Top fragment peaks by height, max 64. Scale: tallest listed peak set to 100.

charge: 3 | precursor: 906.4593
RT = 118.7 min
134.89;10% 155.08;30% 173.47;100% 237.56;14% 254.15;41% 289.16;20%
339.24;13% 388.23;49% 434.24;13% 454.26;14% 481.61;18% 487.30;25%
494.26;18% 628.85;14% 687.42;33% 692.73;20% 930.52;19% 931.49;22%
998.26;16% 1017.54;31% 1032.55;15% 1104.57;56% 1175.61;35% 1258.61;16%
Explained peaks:
* 289.16 = y2
* 388.23 = y3
* 487.30 = y4
* 687.42 = y6
* 930.52 = y8
* 1017.54 = y9
* 1104.57 = y10
* 1175.61 = y11
* 155.08 = b2
* 254.15 = b3
Top candidate: GPVISESTPIAETIM[+15.9949]ASSNESLVVNR [90%]
Mods: oxidation on M15
Calculated monoisotopic mass: 2716.3589 Da
Error: -1.0 ppm
Explained intensity: 53%
Cleavages seen: 10 of 25
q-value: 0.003
From protein: Lamina-associated polypeptide 2, isoforms beta/gamma (TMPO, P42167)
Location: 272-297
Residues whose order the peaks leave open: G1-P2, I4-M15, N19-E20, S21-L22, N25-R26

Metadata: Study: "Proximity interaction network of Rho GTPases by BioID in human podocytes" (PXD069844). The sample was prepared from Homo sapiens. Digestion of the proteins employed trypsin. Spectra were acquired on Orbitrap Fusion.